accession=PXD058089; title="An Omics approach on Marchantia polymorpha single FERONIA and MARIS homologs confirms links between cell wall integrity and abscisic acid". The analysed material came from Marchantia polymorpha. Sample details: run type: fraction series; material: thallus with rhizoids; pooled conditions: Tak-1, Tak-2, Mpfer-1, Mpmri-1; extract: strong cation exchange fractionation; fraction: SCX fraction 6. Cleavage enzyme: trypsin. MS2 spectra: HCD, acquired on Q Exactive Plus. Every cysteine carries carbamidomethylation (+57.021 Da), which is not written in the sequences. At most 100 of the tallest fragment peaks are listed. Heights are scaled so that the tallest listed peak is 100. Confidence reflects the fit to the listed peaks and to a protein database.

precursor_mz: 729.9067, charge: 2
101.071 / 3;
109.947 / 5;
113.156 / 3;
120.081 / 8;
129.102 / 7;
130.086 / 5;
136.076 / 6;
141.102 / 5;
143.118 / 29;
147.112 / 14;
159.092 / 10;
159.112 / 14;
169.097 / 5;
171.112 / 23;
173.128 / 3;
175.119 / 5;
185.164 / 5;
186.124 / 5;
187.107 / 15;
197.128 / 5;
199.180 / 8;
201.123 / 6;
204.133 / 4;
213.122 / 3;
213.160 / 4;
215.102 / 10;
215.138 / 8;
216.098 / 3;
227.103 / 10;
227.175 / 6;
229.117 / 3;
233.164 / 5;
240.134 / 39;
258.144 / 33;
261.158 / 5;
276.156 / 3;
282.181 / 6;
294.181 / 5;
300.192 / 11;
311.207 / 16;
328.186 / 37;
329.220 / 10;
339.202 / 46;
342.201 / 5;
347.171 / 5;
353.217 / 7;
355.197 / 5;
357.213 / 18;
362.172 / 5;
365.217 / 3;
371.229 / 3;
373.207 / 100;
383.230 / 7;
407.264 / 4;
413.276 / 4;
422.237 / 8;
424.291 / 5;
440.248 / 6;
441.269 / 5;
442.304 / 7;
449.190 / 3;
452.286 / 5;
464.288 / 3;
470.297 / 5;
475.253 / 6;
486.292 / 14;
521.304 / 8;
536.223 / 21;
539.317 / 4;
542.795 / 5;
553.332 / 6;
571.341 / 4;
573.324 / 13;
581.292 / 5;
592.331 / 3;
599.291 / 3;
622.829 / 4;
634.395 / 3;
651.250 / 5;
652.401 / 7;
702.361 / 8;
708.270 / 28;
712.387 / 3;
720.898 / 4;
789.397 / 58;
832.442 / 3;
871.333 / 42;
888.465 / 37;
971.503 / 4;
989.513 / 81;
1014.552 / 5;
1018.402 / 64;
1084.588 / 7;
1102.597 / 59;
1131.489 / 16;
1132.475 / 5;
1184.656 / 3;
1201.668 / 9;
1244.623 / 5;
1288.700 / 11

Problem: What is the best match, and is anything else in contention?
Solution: GLSVLTVSESLPEK
Est. probability: 99%

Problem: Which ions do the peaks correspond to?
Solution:
129.102 y1-H2O
130.086 y1-NH3
143.118 a2
147.112 y1
159.112 int(SV-CO)
169.097 int(SV-H2O)
171.112 b2
173.128 int(LS-CO)
185.164 int(VL-CO)
187.107 int(SV)
197.128 int(LT-H2O)
201.123 int(LS)
213.160 int(VL)
215.138 int(LT)
227.103 int(PE)
240.134 b3-H2O
258.144 b3
276.156 y2
282.181 int(LSV-H2O)
300.192 int(LSV)
329.220 a4
339.202 b4-H2O
355.197 y3-H2O
357.213 b4
373.207 y3
413.276 int(LSVL)
442.304 a5
452.286 b5-H2O
470.297 b5
486.292 y4
542.795 y10-H2O^2+
553.332 b6-H2O
571.341 b6
573.324 y5
592.331 y11-H2O^2+
652.401 b7-H2O
702.361 y6
720.898 p-H2O^2+
789.397 y7
888.465 y8
971.503 y9-H2O
989.513 y9
1084.588 y10-H2O
1102.597 y10
1201.668 y11
1288.700 y12

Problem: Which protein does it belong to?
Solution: Rho termination factor-like N-terminal domain-containing protein (AXG93_960s1000, A0A176VIC5), residues 787 to 800; the same sequence is also encoded elsewhere (other genes: 1).